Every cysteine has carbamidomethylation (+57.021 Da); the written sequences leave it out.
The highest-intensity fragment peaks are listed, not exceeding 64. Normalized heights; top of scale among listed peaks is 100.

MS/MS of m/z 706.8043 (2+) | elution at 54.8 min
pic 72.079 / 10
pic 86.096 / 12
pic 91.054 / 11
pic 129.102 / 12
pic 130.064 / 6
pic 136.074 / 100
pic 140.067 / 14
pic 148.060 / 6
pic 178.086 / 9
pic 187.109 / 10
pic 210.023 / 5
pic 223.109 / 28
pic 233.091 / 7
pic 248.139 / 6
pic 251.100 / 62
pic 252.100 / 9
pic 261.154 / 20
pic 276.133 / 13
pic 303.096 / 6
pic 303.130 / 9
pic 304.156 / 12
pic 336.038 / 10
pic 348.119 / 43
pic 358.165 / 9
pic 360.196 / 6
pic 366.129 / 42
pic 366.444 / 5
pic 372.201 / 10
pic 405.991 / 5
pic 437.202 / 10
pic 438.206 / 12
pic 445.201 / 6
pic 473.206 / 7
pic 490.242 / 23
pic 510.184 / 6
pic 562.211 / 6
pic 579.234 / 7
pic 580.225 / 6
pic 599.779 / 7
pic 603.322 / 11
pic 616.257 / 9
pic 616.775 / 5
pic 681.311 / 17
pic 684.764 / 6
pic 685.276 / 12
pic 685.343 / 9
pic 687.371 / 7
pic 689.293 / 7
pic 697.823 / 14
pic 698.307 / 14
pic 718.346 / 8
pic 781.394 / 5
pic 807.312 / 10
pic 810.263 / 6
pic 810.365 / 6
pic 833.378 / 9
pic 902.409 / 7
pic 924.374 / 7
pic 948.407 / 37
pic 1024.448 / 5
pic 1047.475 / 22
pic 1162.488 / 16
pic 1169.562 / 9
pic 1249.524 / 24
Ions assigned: 304.156: y2 +ER, 490.242: y3 +W, 603.322: y4 +L, 718.346: y5 +D, 833.378: y6 +D, 948.407: y7 +D, 1047.475: y8 +V, 1162.488: y9 +D, 1249.524: y10 +S, 251.100: b2 +YS, 366.129: b3 +D, 580.225: b5 +VD, 810.263: b7 +DD, 473.206: y3-NH3, 616.257: y10-H2O(2+), 233.091: b2-H2O, 348.119: b3-H2O, 562.211: b5-H2O, 223.109: a2, 72.079: imm. V, 86.096: imm. L/I, 136.074: imm. Y
First choice: YSDVDDDLWER, confident, 99%
Molecular formula: C61H85N15O24; Calculated monoisotopic mass: 1411.5892 Da; Intensity explained: 58%; Cleavages seen: 9 of 10; Neutral mass: 1411.594 Da; Order taken from the database: E10-R11

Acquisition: Species sampled: Haloferax mediterranei ATCC 33500. Cleaved with trypsin. These are CID spectra.